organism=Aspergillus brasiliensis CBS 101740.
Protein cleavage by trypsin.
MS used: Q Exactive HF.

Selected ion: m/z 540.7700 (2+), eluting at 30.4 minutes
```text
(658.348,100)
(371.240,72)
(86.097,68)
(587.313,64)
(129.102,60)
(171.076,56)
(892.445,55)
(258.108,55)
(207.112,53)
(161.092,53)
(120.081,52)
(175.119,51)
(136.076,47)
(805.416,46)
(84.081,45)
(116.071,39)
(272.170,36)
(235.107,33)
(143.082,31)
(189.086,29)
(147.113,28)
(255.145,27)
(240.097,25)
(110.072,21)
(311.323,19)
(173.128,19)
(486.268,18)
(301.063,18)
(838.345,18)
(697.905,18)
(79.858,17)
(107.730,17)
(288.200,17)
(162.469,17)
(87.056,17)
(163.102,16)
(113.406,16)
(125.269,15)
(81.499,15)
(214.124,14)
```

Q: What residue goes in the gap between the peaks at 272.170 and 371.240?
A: The residue matching the gap of 99.070 is valine (V), residue mass 99.068.

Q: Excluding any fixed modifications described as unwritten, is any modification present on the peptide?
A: No, none.

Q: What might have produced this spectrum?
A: STSFATDVPR
ID confidence: firm, 99%

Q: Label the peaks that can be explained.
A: y1 = 175.119, y2 = 272.170, y3 = 371.240, y4 = 486.268, y5 = 587.313, y6 = 658.348, y7 = 805.416, y8 = 892.445, b2 = 189.086, y2-17 = 255.145, b2-18 = 171.076, b3-18 = 258.108, a2 = 161.092, int SF-28 = 207.112, int SF = 235.107, F immonium = 120.081

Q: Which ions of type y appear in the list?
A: y1, y2, y3, y4, y5, y6, y7 and y8.

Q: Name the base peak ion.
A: The ion y6 gives the peak at m/z 658.348; it corresponds to the last 6 residues (ATDVPR), charge 1+.